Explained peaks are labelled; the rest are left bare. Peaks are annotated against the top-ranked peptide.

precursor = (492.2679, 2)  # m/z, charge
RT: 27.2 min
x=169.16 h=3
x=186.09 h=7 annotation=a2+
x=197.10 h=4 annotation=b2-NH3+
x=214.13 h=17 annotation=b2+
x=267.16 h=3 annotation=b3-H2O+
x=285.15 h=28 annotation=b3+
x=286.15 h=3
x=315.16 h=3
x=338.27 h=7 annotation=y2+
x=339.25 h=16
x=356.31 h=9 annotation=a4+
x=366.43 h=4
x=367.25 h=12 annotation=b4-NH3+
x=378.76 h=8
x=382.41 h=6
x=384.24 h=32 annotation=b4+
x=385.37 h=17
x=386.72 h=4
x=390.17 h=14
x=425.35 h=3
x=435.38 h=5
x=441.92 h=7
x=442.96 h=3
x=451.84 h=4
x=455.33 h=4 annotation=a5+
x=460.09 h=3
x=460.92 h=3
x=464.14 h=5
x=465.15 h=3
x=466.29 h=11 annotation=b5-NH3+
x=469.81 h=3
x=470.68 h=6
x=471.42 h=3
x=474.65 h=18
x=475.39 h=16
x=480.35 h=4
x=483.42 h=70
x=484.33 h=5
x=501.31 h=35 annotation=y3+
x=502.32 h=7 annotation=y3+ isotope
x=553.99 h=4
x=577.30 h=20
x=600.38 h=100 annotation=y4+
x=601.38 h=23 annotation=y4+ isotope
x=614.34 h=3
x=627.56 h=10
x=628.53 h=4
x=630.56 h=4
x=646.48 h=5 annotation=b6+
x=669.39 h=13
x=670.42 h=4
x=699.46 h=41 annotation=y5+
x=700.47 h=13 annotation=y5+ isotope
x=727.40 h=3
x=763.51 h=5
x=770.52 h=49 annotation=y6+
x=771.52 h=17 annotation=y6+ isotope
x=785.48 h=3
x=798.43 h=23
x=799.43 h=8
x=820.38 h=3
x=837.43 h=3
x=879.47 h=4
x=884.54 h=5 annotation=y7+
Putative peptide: VNAVVYYR - confident, 99%
Modified residues: none; Formula: C46H70N12O12; Calculated monoisotopic mass: 982.5236 Da; Bond coverage: 6 of 7; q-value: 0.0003; Order not shown by the fragments: Y7-R8

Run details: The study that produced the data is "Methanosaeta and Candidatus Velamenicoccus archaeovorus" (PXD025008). Proteolytic enzyme: trypsin. Fragmentation by CID; spectra measured on LTQ Orbitrap Velos. The fragment scans are low resolution (about ±0.5 m/z).